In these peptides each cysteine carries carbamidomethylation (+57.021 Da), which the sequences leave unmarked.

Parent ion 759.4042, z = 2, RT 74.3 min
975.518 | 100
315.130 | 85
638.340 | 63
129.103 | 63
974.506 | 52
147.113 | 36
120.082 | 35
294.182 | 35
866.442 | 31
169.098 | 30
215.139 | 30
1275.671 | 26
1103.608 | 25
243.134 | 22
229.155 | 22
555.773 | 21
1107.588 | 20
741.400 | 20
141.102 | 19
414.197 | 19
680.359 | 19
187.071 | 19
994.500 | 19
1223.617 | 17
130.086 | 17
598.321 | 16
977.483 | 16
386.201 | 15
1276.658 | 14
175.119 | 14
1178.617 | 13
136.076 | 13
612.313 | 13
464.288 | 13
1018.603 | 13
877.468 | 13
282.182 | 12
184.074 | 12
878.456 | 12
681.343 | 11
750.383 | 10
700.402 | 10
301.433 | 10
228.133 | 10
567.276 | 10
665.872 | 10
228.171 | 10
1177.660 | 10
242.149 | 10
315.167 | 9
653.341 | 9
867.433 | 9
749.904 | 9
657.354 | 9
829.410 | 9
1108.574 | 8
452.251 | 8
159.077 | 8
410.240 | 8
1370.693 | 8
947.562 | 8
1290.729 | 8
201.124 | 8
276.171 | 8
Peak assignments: 120.082: imm(F), 129.103: y1-H2O, 130.086: y1-NH3, 147.113: y1, 201.124: y2-NH3, 215.139: a2, 243.134: b2, 282.182: internal-PAL, 410.240: internal-PALQ, 452.251: y4, 567.276: y5, 638.340: y11(2+), 680.359: y6, 866.442: y7, 977.483: y8-NH3, 994.500: y8, 1107.588: y9, 1178.617: y10, 1275.671: y11
Proposed peptide: LEPALQWLDFSAK
Confidence: confident
Mods: none
Theoretical neutral mass: 1516.7926 Da
Mass error: +0.8 ppm
Backbone bonds with an ion: 9 of 12
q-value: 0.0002
Protein match: Reticulophagy regulator 3 (retreg3, F1QYM7)
Position in protein: 221-233
Protein's organism: Danio rerio
Observed mass: 1516.794 Da
Residues the ladder does not order: L1-E2, F10-A12

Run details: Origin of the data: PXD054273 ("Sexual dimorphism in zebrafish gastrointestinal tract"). Source species: Danio rerio. The digest was prepared with trypsin. Instrument and fragmentation method: Q Exactive HF, HCD.